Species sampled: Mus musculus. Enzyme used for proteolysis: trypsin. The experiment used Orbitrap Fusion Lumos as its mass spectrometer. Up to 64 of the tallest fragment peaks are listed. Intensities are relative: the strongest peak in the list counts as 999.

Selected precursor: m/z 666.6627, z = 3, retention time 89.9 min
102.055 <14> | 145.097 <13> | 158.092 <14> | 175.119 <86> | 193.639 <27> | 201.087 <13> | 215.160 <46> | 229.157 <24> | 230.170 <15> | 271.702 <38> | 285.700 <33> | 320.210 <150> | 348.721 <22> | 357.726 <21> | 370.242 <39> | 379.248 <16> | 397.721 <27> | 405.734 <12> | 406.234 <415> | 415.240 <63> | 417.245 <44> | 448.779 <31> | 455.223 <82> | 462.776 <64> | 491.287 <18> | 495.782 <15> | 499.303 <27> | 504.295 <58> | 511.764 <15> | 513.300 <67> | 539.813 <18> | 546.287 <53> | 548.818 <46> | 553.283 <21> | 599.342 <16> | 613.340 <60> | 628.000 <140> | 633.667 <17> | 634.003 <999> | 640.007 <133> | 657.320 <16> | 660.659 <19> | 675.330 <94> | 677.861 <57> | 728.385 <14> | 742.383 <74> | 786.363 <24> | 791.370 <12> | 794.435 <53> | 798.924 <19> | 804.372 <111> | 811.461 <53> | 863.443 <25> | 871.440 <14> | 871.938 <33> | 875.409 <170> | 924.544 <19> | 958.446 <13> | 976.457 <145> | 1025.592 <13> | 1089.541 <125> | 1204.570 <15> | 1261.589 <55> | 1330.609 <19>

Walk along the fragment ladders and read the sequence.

From precursor m/z 666.6627 and charge 3+, the neutral mass comes to 1996.966 Da.

Start at 19.018 (water plus a proton) and follow the y series from the C-terminus:
y1 175.119: +156.101 = R
y3 417.245: +242.126 = perhaps E + L/I (order unknown)
y4 546.287: +129.042 = E
y5 675.330: +129.043 = E
y6 804.372: +129.042 = E
y7 875.409: +71.037 = A
y8 976.457: +101.048 = T
y9 1089.541: +113.084 = L/I
y10 1204.570: +115.029 = D
y11 1261.589: +57.019 = G
Whole peptide (MH+) minus the last y ion: 736.38 = a stretch of undetermined residues

The steps fix <736.38>GDLTAEEE<242.126>R, where a mass stands for residues that they leave open. L is written for L/I.

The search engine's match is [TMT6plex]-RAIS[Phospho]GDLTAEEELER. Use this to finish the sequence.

736.38 Da is [TMT6plex]-RAIS[Phospho], whose residues add up to 736.384.
242.126 Da is LE, whose residues add up to 242.127.
The peptide's calculated mass is 1996.967 Da.

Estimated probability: 0.99
Assigned peaks: [(634.003, "precursor-H3PO4(3+)"), (406.234, "b6-H3PO4(2+)"), (875.409, "y7"), (320.210, "b4-H3PO4(2+)"), (976.457, "y8"), (1089.541, "y9"), (804.372, "y6"), (675.330, "y5"), (175.119, "y1"), (455.223, "b6(2+)"), (742.383, "b12-H3PO4(2+)"), (513.300, "b8-H3PO4(2+)"), (462.776, "b7-H3PO4(2+)"), (613.340, "b10-H3PO4(2+)"), (677.861, "b11-H3PO4(2+)"), (1261.589, "y11"), (811.461, "b6-H3PO4"), (546.287, "y4"), (548.818, "b9-H3PO4(2+)"), (417.245, "y3"), (285.700, "b3(2+)"), (193.639, "b1(2+)"), (863.443, "b14-H3PO4(2+)"), (786.363, "y6-H2O"), (229.157, "b2(2+)"), (348.721, "b5-H3PO4(2+)"), (553.283, "b8-H2O(2+)"), (924.544, "b7-H3PO4"), (1330.609, "y12-H3PO4"), (798.924, "b13-H3PO4(2+)"), (660.659, "precursor-H2O(3+)"), (657.320, "y5-H2O"), (230.170, "tag ion"), (511.764, "b7(2+)"), (1204.570, "y10"), (102.055, "E immonium"), (158.092, "y1-NH3"), (958.446, "y8-H2O"), (201.087, "int(AE)"), (1025.592, "b8-H3PO4"), (791.370, "b12(2+)")]